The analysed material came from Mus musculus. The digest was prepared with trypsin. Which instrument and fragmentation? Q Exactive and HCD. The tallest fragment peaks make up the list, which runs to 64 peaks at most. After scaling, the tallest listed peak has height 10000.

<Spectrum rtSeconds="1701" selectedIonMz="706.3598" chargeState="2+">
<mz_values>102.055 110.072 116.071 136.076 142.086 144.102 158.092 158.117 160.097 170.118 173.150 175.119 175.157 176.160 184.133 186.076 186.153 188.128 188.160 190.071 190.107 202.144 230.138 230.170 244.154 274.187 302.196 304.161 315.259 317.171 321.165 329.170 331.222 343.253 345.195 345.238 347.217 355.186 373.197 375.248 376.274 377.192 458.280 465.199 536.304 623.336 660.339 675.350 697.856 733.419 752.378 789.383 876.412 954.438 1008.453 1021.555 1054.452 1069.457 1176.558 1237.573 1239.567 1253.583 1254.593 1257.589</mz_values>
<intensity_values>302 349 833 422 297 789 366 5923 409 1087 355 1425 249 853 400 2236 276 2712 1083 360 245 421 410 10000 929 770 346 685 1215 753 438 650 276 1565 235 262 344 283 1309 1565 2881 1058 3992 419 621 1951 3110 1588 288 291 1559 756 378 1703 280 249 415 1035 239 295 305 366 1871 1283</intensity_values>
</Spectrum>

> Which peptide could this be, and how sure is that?
#1 (tmt)-LDSDESC(cam)K(tmt) [secure, 99%]

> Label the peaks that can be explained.
230.170 -> whole tag, 458.280 -> b2, 660.339 -> b4, 376.274 -> y1, 623.336 -> y3, 954.438 -> y6, 343.253 -> b1, 752.378 -> y4, 315.259 -> a1, 1069.457 -> y7, 789.383 -> b5, 536.304 -> y2, 876.412 -> b6, 102.055 -> immonium E

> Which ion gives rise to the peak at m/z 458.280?
m/z 458.280 is labelled b2, which refers to the first 2 residues (LD), charge 1+.

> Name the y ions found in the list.
y1, y2, y3, y4, y6 and y7.